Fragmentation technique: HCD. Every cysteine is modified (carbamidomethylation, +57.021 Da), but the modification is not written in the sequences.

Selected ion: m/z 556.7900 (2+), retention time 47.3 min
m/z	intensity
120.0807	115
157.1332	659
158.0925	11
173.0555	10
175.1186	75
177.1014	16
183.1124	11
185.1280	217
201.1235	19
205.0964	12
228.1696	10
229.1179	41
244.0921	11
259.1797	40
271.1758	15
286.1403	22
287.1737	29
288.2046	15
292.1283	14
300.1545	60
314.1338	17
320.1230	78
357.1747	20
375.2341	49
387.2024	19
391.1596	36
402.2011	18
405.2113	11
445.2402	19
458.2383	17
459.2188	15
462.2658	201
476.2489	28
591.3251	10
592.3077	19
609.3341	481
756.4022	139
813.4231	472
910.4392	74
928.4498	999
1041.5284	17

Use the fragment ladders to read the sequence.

The precursor, m/z 556.7900 with charge state 2+, has neutral mass 1111.565 Da.

y series, read from the C-terminus, beginning at water plus a proton (19.018):
y1 175.1186: +156.1008 = R
y2 288.2046: +113.0860 = L/I
y3 375.2341: +87.0295 = S
y4 462.2658: +87.0317 = S
y5 609.3341: +147.0683 = F
y6 756.4022: +147.0681 = F
y7 813.4231: +57.0209 = G
y8 928.4498: +115.0267 = D
y9 1041.5284: +113.0786 = L/I
Beyond the last y ion, up to the whole peptide (MH+): 71.04 = A

b ions, from the N-terminus, starting at a proton (1.007):
b2 185.1280: +184.1207 = a gap that fits A + L/I (order open)
b3 300.1545: +115.0265 = D
b4 357.1747: +57.0202 = G

Peptide match ALDGFFSSIR; calc. mass 1111.566 Da. The steps do not tell L from I, so the letters chosen there are not shown by the ladders.

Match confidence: 99%
Peak labels:
immonium F 120.08
a2 157.13
y1-17 158.09
int. DG 173.06
y1 175.12
int. GF-28 177.10
int. SI-18 183.11
b2 185.13
int. SI 201.12
int. GF 205.10
int. LD 229.12
y2-17 271.18
int. LDG 286.14
y2 288.20
b3 300.15
int. DGF 320.12
b4 357.17
y3 375.23
y4-17 445.24
y4 462.27
y5-18 591.33
y5-17 592.31
y5 609.33
y6 756.40
y7 813.42
y8-18 910.44
y8 928.45
y9 1041.53